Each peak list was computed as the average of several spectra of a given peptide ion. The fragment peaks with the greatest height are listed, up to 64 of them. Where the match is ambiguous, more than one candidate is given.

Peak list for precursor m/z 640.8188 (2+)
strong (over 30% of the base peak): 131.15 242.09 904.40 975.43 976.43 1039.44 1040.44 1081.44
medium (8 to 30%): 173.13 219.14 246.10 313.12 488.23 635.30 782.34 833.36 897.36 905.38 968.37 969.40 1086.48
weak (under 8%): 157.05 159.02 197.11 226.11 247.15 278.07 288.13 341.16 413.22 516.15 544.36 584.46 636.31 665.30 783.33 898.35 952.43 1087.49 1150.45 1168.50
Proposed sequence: LQAADM[Oxidation]FELAR 0.99
PTMs: oxidation on M6
Formula: C55H89N15O18S
Theoretical neutral mass: 1279.6231 Da
Explained intensity: 52%
Backbone bonds with an ion: 8 of 10
From protein: Ferredoxin--nitrite reductase, chloroplastic (NIR, P17847)
Position in protein: 381-391
Organism: Zea mays
Residues whose order the peaks leave open: E8-L9, A10-R11
Matched peaks: y9 at 1039.44, b2 at 242.09, y9 iso1 at 1040.44, b8-H2O at 904.40, y8 at 968.37, y5 at 635.30, b3 at 313.12, y4 at 488.23, b8-H2O iso1 at 905.38, y7 at 897.36, y8 iso1 at 969.40, y6 at 782.34, y2 at 246.10, y7 iso1 at 898.35, y5 iso1 at 636.31, y10-NH3 at 1150.45, y6 iso1 at 783.33, y1-H2O at 157.05, y3-H2O at 341.16, y10++ at 584.46

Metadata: Organism(s): Zea mays. Fragmentation by HCD. Fragment masses are of low resolution, good to about 0.5 m/z.